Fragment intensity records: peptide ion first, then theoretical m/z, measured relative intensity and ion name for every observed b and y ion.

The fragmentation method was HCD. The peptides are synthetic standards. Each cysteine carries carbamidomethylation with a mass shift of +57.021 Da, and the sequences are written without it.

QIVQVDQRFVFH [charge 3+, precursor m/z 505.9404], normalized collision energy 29
{156.08, 85} <y1>
{242.15, 10} <b2>
{303.15, 24} <y2>
{341.22, 6} <b3>
{353.20, 2} <y5²⁺>
{402.21, 3} <y3>
{417.22, 100} <y6²⁺>
{474.74, 24} <y7²⁺>
{524.27, 47} <y8²⁺>
{588.30, 50} <y9²⁺>
{637.84, 57} <y10²⁺>
{680.87, 1} <b11²⁺>
{694.38, 4} <y11²⁺>
{705.38, 1} <y5>
{833.44, 5} <y6>
{948.47, 5} <y7>
{1047.54, 5} <y8>

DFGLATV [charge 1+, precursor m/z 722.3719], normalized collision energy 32
{219.13, 8} <y2>
{263.10, 28} <b2>
{290.17, 2} <y3>
{320.12, 100} <b3>
{433.21, 17} <b4>
{504.25, 10} <b5>
{605.29, 3} <b6>

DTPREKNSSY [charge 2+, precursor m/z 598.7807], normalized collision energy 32
{182.08, 33} <y1>
{217.08, 29} <b2>
{269.11, 29} <y2>
{356.15, 5} <y3>
{421.21, 9} <b7²⁺>
{442.22, 8} <y7²⁺>
{464.73, 11} <b8²⁺>
{470.24, 3} <b4>
{490.74, 46} <y8²⁺>
{508.24, 16} <b9²⁺>
{541.27, 51} <y9²⁺>
{598.28, 11} <y5>
{599.28, 100} <b5>
{727.37, 25} <b6>
{841.42, 24} <b7>
{883.43, 5} <y7>
{928.45, 11} <b8>
{980.48, 34} <y8>
{1015.48, 5} <b9>

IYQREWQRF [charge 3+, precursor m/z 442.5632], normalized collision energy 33
{166.09, 11} <y1>
{277.15, 2} <b2>
{322.19, 3} <y2>
{450.25, 3} <y3>
{461.24, 3} <y6²⁺>
{525.27, 33} <y7²⁺>
{606.80, 100} <y8²⁺>
{636.33, 7} <y4>
{765.37, 4} <y5>

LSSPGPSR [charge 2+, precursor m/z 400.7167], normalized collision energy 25
{175.12, 2} <y1>
{201.12, 23} <b2>
{208.62, 3} <y4²⁺>
{257.14, 73} <y5²⁺>
{288.16, 2} <b3>
{300.66, 58} <y6²⁺>
{359.20, 23} <y3>
{416.23, 27} <y4>
{513.28, 100} <y5>
{600.31, 67} <y6>
{687.34, 47} <y7>

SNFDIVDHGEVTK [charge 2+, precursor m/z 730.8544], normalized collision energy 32
{147.11, 29} <y1>
{202.08, 100} <b2>
{248.16, 31} <y2>
{347.23, 9} <y3>
{349.15, 17} <b3>
{442.73, 4} <y8²⁺>
{464.18, 44} <b4>
{476.27, 6} <y4>
{499.27, 10} <y9²⁺>
{533.29, 26} <y5>
{556.78, 10} <y10²⁺>
{577.26, 12} <b5>
{630.32, 27} <y11²⁺>
{670.35, 43} <y6>
{687.34, 8} <y12²⁺>
{785.38, 48} <y7>
{884.45, 67} <y8>
{928.42, 3} <b8>
{985.44, 2} <b9>
{997.53, 24} <y9>
{1112.56, 36} <y10>
{1114.48, 14} <b10>
{1213.55, 8} <b11>
{1259.63, 15} <y11>
{1314.60, 3} <b12>

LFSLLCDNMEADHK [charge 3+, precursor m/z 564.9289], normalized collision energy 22
{261.16, 14} <b2>
{284.17, 2} <y2>
{348.19, 2} <b3>
{399.20, 1} <y3>
{470.24, 2} <y4>
{560.21, 8} <y9²⁺>
{599.28, 2} <y5>
{616.76, 16} <y10²⁺>
{673.30, 8} <y11²⁺>
{716.81, 100} <y12²⁺>
{790.35, 21} <y13²⁺>
{959.39, 2} <y8>
{1119.42, 4} <y9>

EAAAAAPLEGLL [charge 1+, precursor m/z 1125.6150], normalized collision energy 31
{201.09, 7} <b2>
{245.19, 3} <y2>
{272.12, 19} <b3>
{343.16, 18} <b4>
{414.20, 34} <b5>
{431.25, 9} <y4>
{485.24, 23} <b6>
{544.33, 2} <y5>
{582.29, 3} <b7>
{641.39, 100} <y6>
{695.37, 3} <b8>
{712.42, 14} <y7>
{824.41, 4} <b9>
{881.44, 4} <b10>
{994.52, 2} <b11>

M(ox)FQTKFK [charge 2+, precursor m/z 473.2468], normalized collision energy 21
{147.11, 76} <y1>
{294.18, 74} <y2>
{295.11, 58} <b2>
{326.19, 5} <y5²⁺>
{399.73, 10} <y6²⁺>
{422.28, 21} <y3>
{423.17, 45} <b3>
{523.32, 74} <y4>
{524.22, 27} <b4>
{651.38, 100} <y5>
{798.45, 31} <y6>
{799.38, 48} <b6>

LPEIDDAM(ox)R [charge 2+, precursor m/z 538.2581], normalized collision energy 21
{175.12, 1} <y1>
{211.14, 9} <b2>
{340.19, 8} <b3>
{393.19, 4} <y3>
{433.19, 2} <y7²⁺>
{453.27, 5} <b4>
{481.72, 100} <y8²⁺>
{508.22, 3} <y4>
{568.30, 3} <b5>
{623.25, 12} <y5>
{683.32, 3} <b6>
{736.33, 11} <y6>
{865.37, 18} <y7>
{962.42, 5} <y8>

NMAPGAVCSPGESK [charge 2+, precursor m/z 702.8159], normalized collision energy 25
{234.14, 2} <y2>
{246.09, 50} <b2>
{317.13, 46} <b3>
{517.26, 4} <y5>
{542.24, 2} <b6>
{544.76, 87} <y11²⁺>
{580.27, 34} <y12²⁺>
{604.29, 3} <y6>
{641.31, 2} <b7>
{764.32, 8} <y7>
{863.39, 7} <y8>
{934.43, 2} <y9>
{991.45, 5} <y10>
{1088.50, 100} <y11>
{1159.54, 11} <y12>

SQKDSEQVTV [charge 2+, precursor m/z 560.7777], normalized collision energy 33
{118.09, 14} <y1>
{216.10, 23} <b2>
{219.13, 100} <y2>
{318.20, 3} <y3>
{338.15, 5} <b6²⁺>
{344.19, 5} <b3>
{402.18, 24} <b7²⁺>
{451.71, 4} <b8²⁺>
{459.22, 11} <b4>
{502.24, 10} <b9²⁺>
{546.25, 6} <b5>
{675.29, 19} <b6>
{803.35, 52} <b7>
{902.42, 23} <b8>
{905.46, 7} <y8>
{1003.47, 2} <b9>

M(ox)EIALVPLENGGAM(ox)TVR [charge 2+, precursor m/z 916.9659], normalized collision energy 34
{175.12, 9} <y1>
{277.09, 59} <b2>
{375.24, 4} <y3>
{390.17, 100} <b3>
{461.21, 80} <b4>
{574.29, 19} <b5>
{580.79, 4} <y11²⁺>
{673.36, 4} <b6>
{707.35, 3} <y7>
{821.39, 6} <y8>
{950.44, 3} <y9>
{1063.52, 1} <y10>
{1160.57, 67} <y11>
{1259.64, 11} <y12>
{1372.73, 4} <y13>
{1443.76, 4} <y14>

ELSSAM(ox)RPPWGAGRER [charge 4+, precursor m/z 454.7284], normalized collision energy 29
{175.12, 3} <y1>
{243.13, 3} <b2>
{323.17, 2} <y6²⁺>
{394.55, 7} <y10³⁺>
{416.21, 1} <y7²⁺>
{443.56, 21} <y11³⁺>
{464.74, 5} <y8²⁺>
{467.24, 42} <y12³⁺>
{496.25, 53} <y13³⁺>
{513.27, 16} <y9²⁺>
{525.26, 100} <y14³⁺>
{562.95, 4} <y15³⁺>
{645.34, 1} <y6>
{700.35, 2} <y12²⁺>